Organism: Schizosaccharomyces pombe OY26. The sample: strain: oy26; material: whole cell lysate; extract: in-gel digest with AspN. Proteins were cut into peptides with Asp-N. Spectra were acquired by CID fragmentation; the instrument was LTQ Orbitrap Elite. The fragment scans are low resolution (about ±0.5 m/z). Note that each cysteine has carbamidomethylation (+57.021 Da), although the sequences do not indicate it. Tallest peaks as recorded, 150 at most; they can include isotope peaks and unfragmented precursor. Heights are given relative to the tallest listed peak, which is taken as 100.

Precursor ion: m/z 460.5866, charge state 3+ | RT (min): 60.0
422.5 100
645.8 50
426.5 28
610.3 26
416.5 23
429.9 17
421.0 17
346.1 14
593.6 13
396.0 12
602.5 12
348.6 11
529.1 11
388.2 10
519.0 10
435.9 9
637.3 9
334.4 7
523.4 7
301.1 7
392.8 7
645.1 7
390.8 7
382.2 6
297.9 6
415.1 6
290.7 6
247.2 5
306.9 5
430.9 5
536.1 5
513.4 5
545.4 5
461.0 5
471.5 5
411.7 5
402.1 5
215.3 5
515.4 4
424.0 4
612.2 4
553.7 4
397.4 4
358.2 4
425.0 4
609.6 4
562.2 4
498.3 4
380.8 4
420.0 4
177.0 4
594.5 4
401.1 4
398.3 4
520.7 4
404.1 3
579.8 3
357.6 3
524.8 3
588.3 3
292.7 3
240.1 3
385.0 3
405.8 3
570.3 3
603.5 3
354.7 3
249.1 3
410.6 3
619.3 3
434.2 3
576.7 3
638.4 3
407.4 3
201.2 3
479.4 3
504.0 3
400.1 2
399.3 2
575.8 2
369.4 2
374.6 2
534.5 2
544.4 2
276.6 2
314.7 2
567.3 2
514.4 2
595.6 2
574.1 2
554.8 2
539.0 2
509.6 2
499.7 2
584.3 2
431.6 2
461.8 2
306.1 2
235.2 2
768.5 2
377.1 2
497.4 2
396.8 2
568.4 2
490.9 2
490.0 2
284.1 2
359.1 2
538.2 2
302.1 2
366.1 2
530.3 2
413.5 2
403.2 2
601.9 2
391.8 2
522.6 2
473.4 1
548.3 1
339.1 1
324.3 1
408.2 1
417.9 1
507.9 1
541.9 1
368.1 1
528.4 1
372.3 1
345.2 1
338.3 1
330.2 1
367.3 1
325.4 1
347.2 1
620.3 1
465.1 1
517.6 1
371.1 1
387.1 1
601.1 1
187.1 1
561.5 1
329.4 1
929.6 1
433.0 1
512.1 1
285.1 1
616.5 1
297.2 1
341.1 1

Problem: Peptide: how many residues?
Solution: Its length is 12 residues.

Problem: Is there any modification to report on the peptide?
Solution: No.

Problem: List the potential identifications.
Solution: DLRKVMNAKFTG
Match confidence: firm
Next best: none found

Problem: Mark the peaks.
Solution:
y2: 177.0
y11^3: 422.5
b11^3: 435.9
b4: 513.4
b4 13C: 514.4
b9^2: 529.1
b10-18^2: 593.6
b10^2: 602.5
y6: 637.3
y6 13C: 638.4

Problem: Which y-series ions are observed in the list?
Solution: y2, y6 and y11.

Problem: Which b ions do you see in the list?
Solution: b4, b9, b10 and b11.